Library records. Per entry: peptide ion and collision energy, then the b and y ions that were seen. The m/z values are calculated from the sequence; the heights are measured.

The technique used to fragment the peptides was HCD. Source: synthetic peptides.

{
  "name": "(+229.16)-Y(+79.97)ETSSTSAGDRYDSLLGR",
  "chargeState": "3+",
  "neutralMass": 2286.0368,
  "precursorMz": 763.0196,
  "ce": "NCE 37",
  "mz": [175.119, 232.140, 345.224, 458.309, 473.200, 490.270, 545.341, 547.783, 576.294, 602.242, 611.812, 655.328, 660.367, 703.290, 705.852, 732.814, 749.368, 790.322, 792.884, 814.346, 823.431, 843.408, 871.859, 877.354, 907.929, 915.375, 971.917, 979.532, 1028.459, 1056.970, 1308.519],
  "ab": [56, 21, 15, 7, 16, 63, 100, 3, 8, 13, 11, 10, 16, 14, 7, 9, 16, 17, 9, 6, 29, 17, 51, 5, 13, 23, 9, 5, 8, 17, 8],
  "label": ["y1", "y2", "y3", "y4", "b1", "y8 2+", "y5", "y9 2+", "y10 2+", "b2", "y11 2+", "y12 2+", "y6", "b3", "y13 2+", "b11 2+", "y14 2+", "b4", "y15 2+", "b12 2+", "y7", "y16 2+", "b13 2+", "b5", "y17 2+", "b14 2+", "b15 2+", "y8", "b16 2+", "b17 2+", "b10"]
}

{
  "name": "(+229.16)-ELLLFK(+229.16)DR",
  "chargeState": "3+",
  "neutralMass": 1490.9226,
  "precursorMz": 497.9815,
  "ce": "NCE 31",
  "mz": [175.119, 290.146, 359.213, 397.740, 454.282, 472.297, 510.824, 567.366, 585.381, 601.899, 659.413, 698.465, 794.472, 845.533, 907.556],
  "ab": [50, 1, 7, 2, 2, 10, 3, 9, 17, 10, 100, 9, 1, 1, 1],
  "label": ["y1", "y2", "b1", "y4 2+", "y5 2+", "b2", "y6 2+", "y7 2+", "b3", "b6 2+", "b7 2+", "b4", "y4", "b5", "y5"]
}

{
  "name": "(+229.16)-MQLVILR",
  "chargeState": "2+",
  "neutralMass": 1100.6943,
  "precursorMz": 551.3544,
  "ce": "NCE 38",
  "mz": [175.119, 288.203, 361.211, 401.287, 489.269, 500.355, 602.353, 613.440, 701.422, 741.498, 814.506, 927.590],
  "ab": [100, 7, 20, 5, 28, 7, 52, 8, 70, 15, 40, 11],
  "label": ["y1", "y2", "b1", "y3", "b2", "y4", "b3", "y5", "b4", "y6", "b5", "b6"]
}

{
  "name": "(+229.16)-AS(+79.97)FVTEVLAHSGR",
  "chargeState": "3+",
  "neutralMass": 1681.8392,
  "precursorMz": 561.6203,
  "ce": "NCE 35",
  "mz": [175.119, 228.619, 232.140, 264.138, 301.207, 319.172, 320.680, 370.214, 434.735, 456.231, 468.206, 485.259, 527.268, 615.274, 640.353, 714.343, 739.421, 815.390, 868.464, 944.433, 969.511, 1043.501],
  "ab": [10, 27, 4, 22, 3, 29, 22, 18, 4, 62, 4, 8, 100, 8, 76, 33, 27, 2, 17, 24, 16, 17],
  "label": ["y1", "y4 2+", "y2", "y5 2+", "b1", "y3", "y6 2+", "y7 2+", "y8 2+", "y4", "b2", "y9 2+", "y5", "b3", "y6", "b4", "y7", "b5", "y8", "b6", "y9", "b7"]
}

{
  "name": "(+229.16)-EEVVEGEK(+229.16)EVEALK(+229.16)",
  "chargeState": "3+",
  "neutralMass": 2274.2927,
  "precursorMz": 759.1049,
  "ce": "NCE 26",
  "mz": [359.213, 376.276, 488.255, 489.360, 560.397, 587.324, 637.908, 679.882, 686.392, 689.440, 702.429, 730.940, 744.403, 788.508, 793.938, 795.461, 815.435, 844.995, 858.459, 893.977, 894.530, 917.551, 950.519, 959.051, 1001.499],
  "ab": [37, 60, 42, 28, 40, 25, 100, 45, 18, 38, 4, 93, 72, 25, 54, 24, 28, 26, 51, 18, 34, 8, 24, 12, 13],
  "label": ["b1", "y1", "b2", "y2", "y3", "b3", "y7 2+", "b8 2+", "b4", "y4", "y8 2+", "y9 2+", "b9 2+", "y5", "b10 2+", "y10 2+", "b5", "y11 2+", "b11 2+", "b12 2+", "y12 2+", "y6", "b13 2+", "y13 2+", "b7"]
}